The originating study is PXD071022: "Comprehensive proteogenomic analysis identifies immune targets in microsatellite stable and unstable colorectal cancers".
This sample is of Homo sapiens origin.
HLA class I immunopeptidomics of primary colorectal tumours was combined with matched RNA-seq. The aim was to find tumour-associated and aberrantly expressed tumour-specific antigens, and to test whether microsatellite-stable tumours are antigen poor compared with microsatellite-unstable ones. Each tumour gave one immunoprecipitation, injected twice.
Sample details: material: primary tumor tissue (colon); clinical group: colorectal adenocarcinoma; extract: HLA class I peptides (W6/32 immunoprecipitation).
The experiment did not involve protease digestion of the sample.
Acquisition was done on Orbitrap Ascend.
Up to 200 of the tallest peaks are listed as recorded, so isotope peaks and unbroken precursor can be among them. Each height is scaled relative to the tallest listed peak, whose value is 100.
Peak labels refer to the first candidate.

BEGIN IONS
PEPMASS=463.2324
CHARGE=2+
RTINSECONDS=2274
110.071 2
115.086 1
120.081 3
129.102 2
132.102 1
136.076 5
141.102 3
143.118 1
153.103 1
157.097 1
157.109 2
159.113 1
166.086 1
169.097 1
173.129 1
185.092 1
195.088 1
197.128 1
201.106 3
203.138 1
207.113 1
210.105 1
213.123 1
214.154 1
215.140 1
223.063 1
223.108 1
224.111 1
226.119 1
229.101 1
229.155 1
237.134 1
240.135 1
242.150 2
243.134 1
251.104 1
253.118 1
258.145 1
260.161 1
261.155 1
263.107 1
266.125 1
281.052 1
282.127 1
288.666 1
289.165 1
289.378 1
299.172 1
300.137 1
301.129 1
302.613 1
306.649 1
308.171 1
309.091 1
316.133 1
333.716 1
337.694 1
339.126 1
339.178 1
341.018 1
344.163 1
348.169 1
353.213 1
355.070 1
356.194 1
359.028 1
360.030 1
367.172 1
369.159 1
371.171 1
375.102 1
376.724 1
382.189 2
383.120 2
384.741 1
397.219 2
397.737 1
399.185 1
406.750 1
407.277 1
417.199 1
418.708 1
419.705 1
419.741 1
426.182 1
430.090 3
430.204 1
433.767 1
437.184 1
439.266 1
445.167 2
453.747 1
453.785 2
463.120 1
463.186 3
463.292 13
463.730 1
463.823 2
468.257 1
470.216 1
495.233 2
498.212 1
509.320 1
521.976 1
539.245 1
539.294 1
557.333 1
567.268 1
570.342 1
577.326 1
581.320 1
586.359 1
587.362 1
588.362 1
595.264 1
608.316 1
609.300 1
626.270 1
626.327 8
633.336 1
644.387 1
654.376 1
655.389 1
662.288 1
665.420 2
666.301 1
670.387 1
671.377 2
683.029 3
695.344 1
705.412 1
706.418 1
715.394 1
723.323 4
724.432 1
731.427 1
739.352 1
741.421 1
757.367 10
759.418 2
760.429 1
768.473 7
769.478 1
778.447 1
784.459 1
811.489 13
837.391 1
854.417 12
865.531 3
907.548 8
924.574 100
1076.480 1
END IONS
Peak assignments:
* 110.07 = H immonium
* 132.10 = y_1
* 141.10 = a_2
* 169.10 = b_2
* 226.12 = y_4-NH3++
* 242.15 = y_2-H2O
* 243.13 = y_2-NH3
* 260.16 = y_2
* 282.13 = b_3-H2O
* 300.14 = b_3
* 369.16 = b_4-H2O
* 397.22 = y_3
* 418.71 = y_8-H2O++
* 468.26 = y_4
* 539.29 = y_5
* 608.32 = y_6-H2O
* 609.30 = y_6-NH3
* 626.33 = y_6
* 666.30 = b_7
* 739.35 = y_7-H2O
* 757.37 = y_7
* 837.39 = y_8-NH3
* 854.42 = y_8
First choice: APMSAAHQL [99%]
Modified residues: none
Monoisotopic mass: 924.4487 Da
Error: +1.6 ppm
Explained intensity: 18%
Backbone bonds with an ion: 8 of 8
Source protein: Atrophin-1 (ATN1, P54259)
Location: 1132-1140
Species: Homo sapiens